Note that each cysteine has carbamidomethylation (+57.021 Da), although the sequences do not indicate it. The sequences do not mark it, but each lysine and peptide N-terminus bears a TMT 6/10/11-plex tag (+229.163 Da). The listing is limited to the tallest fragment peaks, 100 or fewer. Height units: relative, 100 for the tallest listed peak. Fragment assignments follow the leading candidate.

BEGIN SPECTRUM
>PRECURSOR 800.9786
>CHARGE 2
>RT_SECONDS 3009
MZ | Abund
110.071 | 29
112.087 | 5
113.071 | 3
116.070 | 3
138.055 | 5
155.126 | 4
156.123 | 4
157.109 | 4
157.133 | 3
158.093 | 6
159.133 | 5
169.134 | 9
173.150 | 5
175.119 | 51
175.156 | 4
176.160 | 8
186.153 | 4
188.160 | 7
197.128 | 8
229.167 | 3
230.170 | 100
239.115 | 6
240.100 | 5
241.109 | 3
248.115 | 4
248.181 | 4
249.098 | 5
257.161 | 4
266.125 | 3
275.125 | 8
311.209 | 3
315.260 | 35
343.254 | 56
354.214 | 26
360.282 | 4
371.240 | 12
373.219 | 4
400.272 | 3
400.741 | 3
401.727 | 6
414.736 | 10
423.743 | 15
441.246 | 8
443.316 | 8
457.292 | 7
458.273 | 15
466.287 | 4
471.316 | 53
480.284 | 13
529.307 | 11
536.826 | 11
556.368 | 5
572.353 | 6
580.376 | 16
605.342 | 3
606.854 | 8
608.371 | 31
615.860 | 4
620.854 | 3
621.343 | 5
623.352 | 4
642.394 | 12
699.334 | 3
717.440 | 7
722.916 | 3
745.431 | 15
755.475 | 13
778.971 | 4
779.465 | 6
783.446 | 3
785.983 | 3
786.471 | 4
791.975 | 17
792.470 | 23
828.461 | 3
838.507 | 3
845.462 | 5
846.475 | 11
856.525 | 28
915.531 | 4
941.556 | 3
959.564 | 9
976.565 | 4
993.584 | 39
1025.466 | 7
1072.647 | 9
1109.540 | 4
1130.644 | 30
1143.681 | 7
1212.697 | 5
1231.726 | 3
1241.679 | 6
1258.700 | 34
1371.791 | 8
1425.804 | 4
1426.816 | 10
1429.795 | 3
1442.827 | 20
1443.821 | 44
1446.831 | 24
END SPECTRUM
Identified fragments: 110.071 Imm-H, 112.087 Imm-R-NH3, 157.109 y1-H2O, 158.093 y1-NH3, 169.134 int. PV-CO, 175.119 y1, 197.128 int. PV, 230.170 whole tag, 239.115 int. HT, 257.161 y2-NH3, 266.125 int. QH, 275.125 int. HH, 315.260 a1, 343.254 b1, 354.214 y3-NH3, 371.240 y3, 441.246 y4-NH3, 443.316 a2, 458.273 y4, 471.316 b2, 480.284 b6²⁺, 529.307 y5, 536.826 b7²⁺, 580.376 a3, 606.854 b9-H2O²⁺, 608.371 b3, 615.860 b9²⁺, 620.854 y11-H2O²⁺, 621.343 y11-NH3²⁺, 642.394 y6, 717.440 a4, 745.431 b4, 755.475 y7, 791.975 precursor-H2O²⁺, 792.470 precursor-NH3²⁺, 828.461 b5-H2O, 838.507 y8-H2O, 846.475 b5, 856.525 y8, 941.556 b6-H2O, 959.564 b6, 976.565 y9-NH3, 993.584 y9, 1072.647 b7, 1130.644 y10, 1143.681 b8, 1212.697 b9-H2O, 1241.679 y11-NH3, 1258.700 y11
Sequence: IQHHTLLASPVR
Reliability: 99%
Modified residues: only the fixed ones | Molecular formula: C69[13C]4H122N21[15N]O18 | Mass error: +0.9 ppm | Intensity explained: 72% | Bonds covered: 10 of 11 | Species: Bos taurus | Measured neutral mass: 1599.943 Da | Order taken from the database: P10-V11

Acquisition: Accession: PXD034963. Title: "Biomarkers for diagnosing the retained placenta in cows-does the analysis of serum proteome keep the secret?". Source species: Bos taurus. The sample: material: serum; time: 12-24 h after calving; mixed groups: retained placenta and physiologic puerperium samples plus pooled internal standard. The proteins underwent trypsin digestion. Recorded on Q Exactive.